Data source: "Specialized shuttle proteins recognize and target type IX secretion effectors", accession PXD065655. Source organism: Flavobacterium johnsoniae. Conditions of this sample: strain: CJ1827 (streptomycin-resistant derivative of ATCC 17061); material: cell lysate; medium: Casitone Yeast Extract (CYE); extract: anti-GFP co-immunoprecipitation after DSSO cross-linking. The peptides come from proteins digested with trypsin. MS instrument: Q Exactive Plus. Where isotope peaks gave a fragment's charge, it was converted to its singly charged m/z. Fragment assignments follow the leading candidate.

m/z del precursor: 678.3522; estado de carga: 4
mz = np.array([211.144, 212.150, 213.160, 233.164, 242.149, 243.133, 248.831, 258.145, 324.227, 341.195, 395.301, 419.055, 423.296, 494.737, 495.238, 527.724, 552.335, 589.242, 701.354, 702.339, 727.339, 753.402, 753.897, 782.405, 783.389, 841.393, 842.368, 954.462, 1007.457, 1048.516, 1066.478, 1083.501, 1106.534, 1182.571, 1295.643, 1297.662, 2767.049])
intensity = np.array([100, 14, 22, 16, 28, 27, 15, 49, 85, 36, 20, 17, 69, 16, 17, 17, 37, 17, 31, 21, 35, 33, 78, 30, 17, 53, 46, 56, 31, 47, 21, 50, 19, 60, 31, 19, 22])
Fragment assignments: 341.20: y3 | 841.39: y8 | 954.46: y9 | 1083.50: y10 | 1182.57: y11 | 1295.64: y12 | 753.40: y14(2+) | 589.24: b5 | 702.34: b6 | 1007.46: b9 | 1106.53: b10 | 1066.48: y10-17 | 495.24: b9-18(2+) | 258.15: internal TGV | 324.23: internal PIL | 423.30: internal VPIL | 552.34: internal PILVE
Proposed sequence: SK[Carboxymethyl]GEELFTGVVPILVELDGDVNGHK [35%]; none of these [65%]